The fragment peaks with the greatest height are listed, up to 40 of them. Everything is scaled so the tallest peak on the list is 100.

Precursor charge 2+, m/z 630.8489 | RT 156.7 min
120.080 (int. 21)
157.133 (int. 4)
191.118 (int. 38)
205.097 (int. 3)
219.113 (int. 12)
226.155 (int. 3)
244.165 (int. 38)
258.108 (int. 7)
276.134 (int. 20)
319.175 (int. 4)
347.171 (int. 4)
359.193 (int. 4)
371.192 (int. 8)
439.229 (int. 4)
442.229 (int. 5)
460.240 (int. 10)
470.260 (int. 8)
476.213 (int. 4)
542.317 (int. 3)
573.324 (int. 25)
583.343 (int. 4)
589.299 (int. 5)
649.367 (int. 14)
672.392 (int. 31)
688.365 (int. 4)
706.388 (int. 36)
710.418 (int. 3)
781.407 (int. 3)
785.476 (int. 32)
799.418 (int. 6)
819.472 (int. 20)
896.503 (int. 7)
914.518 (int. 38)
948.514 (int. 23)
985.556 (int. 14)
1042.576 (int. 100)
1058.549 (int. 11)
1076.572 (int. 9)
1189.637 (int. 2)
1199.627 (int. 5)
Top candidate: AFGAELVLTDPK
Confidence in the match: high
Mods: none; Calculated mass: 1259.6762 Da; Mass error: +5.6 ppm; Order taken from the database: P11-K12
Annotation:
120.080 F immonium
191.118 a2
205.097 internal-FG
219.113 b2
226.155 y2-H2O
244.165 y2
258.108 internal-GAE
276.134 b3
319.175 a4
347.171 b4
359.193 y3
371.192 internal-GAEL
442.229 y4-H2O
460.240 y4
476.213 b5
573.324 y5
589.299 b6
672.392 y6
688.365 b7
785.476 y7
896.503 y8-H2O
914.518 y8
985.556 y9
1042.576 y10
1189.637 y11

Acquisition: Species sampled: Schaalia odontolytica. Enzyme used for proteolysis: trypsin. Analysis was carried out on Orbitrap Fusion.